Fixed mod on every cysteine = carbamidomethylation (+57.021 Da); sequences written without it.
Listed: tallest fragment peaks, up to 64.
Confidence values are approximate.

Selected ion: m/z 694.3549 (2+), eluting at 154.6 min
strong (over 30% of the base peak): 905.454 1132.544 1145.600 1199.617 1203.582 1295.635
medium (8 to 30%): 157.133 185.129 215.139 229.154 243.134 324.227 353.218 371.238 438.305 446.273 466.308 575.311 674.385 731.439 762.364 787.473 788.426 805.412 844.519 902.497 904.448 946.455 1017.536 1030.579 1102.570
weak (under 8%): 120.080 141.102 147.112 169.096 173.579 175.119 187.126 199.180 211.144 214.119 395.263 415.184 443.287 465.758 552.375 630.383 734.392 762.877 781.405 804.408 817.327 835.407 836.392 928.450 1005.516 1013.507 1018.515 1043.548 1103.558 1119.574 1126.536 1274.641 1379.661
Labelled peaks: 175.119 -> y1; 446.273 -> y4; 575.311 -> y5; 674.385 -> y6; 787.473 -> y7; 902.497 -> y8; 1017.536 -> y9; 1132.544 -> y10; 1203.582 -> y11; 185.129 -> b2; 371.238 -> y3-18; 157.133 -> a2; 415.184 -> LADD internal
Call: ALADDDLVEGITR
Confidence in the match: near certain
Modifications: none; Elemental formula: C58H98N16O23; Calculated monoisotopic mass: 1386.6991 Da; Cleavages seen: 9 of 12; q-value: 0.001; Measured neutral mass: 1386.695 Da

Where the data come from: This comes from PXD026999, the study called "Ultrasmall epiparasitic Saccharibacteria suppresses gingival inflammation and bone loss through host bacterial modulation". The sample under study is from Schaalia odontolytica. Cells grown 24 h in BHI; SDS boiling, freeze-thaw and washes to purify cell walls; mutanolysin release of cell wall proteins; FASP trypsin digestion; C18 cleanup; nanoLC-MS/MS on Orbitrap Fusion. Sample conditions: material: cell wall; medium: brain heart infusion (BHI) broth; time: 24 h growth; extract: mutanolysin-released cell wall proteins. Protein cleavage by trypsin. These spectra were measured on Orbitrap Fusion.